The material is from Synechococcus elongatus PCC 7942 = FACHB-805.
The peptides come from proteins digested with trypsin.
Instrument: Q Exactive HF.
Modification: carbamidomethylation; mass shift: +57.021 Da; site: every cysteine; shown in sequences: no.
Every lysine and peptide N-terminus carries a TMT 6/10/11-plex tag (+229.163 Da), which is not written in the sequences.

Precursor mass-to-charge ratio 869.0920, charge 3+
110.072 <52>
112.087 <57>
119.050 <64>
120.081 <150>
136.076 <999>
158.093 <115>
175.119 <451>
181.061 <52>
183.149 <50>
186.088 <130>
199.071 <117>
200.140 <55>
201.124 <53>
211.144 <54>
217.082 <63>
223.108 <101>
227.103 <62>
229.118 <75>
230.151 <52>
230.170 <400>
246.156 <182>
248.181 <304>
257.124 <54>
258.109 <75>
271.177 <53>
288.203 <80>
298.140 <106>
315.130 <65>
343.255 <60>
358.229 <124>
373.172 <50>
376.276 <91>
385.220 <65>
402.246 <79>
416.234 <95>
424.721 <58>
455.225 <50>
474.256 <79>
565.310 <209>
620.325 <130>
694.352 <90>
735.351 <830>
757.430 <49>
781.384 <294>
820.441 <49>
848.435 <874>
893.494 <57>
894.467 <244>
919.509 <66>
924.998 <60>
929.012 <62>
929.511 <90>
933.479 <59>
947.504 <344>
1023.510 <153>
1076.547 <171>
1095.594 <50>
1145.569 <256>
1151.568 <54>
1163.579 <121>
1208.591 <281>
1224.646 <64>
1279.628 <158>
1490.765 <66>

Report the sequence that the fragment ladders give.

For the precursor at m/z 869.0920 in charge state 3+, the neutral mass is 2604.254 Da.

The y-ion series, read from the C-terminus, with a start of 19.018 (water plus a proton):
y1 175.119: +156.101 = R
y2 288.203: +113.084 = L/I
y3 402.246: +114.043 = N
y4 565.310: +163.064 = Y
y5 694.352: +129.042 = E
y6 781.384: +87.032 = S
y7 894.467: +113.083 = L/I
y8 1023.510: +129.043 = E
y9 1151.568: +128.058 = Q
y10 1208.591: +57.023 = G
y11 1279.628: +71.037 = A
MH+ exceeds the last y ion by 1325.63, corresponding to a stretch that the mass alone does not identify

Starting from a proton (1.007), the b series reads from the N-terminus:
b1 358.229: +357.222 = Q with the terminal +229.16
b3 620.325: +262.096 = a gap that could be D + F, or M + M
b4 735.351: +115.026 = D
b5 848.435: +113.084 = L/I
b6 947.504: +99.069 = V
b7 1076.547: +129.043 = E
b8 1163.579: +87.032 = S

Between the cleavages of b 1163.579 and y 1279.628, by the precursor mass: 163.06 = Y

Reading, N- to C-terminus: Q(262.096 Da)DLVESYAGQELSEYNLR (unresolved stretches are given as masses). Each L may be isoleucine.

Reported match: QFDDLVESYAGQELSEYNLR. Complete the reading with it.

FD weighs 262.095, for the gap of 262.096.
Whole peptide: calculated 2604.255 Da, measured 2604.254.

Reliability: 99%
Ion assignments:
imm(R-NH3): 112.087
imm(F): 120.081
imm(Y): 136.076
y1-NH3: 158.093
y1: 175.119
int. GQ: 186.088
int. ES-H2O: 199.071
int. LS: 201.124
int. ES: 217.082
int. DL: 229.118
whole tag: 230.170
int. AGQ: 257.124
int. QE: 258.109
y2-NH3: 271.177
y2: 288.203
int. GQE: 315.130
b1: 358.229
y3-NH3: 385.220
y3: 402.246
y4: 565.310
b3: 620.325
y5: 694.352
b4: 735.351
y6: 781.384
a5: 820.441
b5: 848.435
y7: 894.467
a6: 919.509
b6: 947.504
y8: 1023.510
b7: 1076.547
b8-H2O: 1145.569
y9: 1151.568
b8: 1163.579
y10: 1208.591
y11: 1279.628